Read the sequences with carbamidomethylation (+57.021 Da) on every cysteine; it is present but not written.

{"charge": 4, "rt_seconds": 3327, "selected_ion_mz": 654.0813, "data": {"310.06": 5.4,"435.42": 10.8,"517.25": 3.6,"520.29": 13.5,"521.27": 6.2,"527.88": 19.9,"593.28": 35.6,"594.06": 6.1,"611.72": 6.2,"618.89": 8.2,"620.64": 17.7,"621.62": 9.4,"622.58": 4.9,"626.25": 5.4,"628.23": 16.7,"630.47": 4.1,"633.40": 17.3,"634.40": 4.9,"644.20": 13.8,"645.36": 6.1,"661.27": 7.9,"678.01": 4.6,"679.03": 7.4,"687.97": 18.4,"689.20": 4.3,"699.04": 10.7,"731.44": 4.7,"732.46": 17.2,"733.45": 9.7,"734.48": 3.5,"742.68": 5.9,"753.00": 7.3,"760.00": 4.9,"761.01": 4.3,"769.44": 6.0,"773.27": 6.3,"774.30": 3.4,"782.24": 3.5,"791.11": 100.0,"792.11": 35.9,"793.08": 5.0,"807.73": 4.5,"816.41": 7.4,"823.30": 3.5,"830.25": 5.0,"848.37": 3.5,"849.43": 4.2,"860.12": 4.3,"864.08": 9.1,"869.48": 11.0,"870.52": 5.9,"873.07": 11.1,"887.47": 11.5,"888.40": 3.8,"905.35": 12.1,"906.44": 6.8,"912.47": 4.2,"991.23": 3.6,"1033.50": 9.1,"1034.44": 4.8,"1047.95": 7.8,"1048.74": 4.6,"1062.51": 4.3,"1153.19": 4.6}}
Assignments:
310.06 y2
435.42 y7^2
517.25 b9^2
520.29 y4
521.27 y4 M+1
527.88 y13^3
626.25 b5-18
628.23 b16^3
633.40 y5
634.40 y5 M+1
644.20 b5
645.36 b5 M+1
678.01 y11^2
687.97 b12^2
699.04 b18^3
732.46 y6
733.45 y6 M+1
773.27 b6-18
791.11 y13^2
816.41 b14^2
848.37 b7
864.08 b15-18^2
869.48 y7
870.52 y7 M+1
873.07 b15^2
905.35 b8
906.44 b8 M+1
1033.50 b9
1034.44 b9 M+1
Ranking:
  EDNREFGGKPEDEQLHVLPLYK [0.99]
Error: +3.4 ppm
Intensity explained: 59%
Bonds covered: 12 of 21
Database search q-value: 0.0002
Taxon: Homo sapiens
Observed mass: 2612.296 Da
Order not fixed by the main ion series: E1-E5, F6-G7, P10-E11, E13-Q14, P19-L20, Y21-K22

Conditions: The digesting enzyme was trypsin. Peptides were fragmented with CID and the spectra were recorded on LTQ Orbitrap Elite. Expect fragment mass errors of up to 0.5 m/z.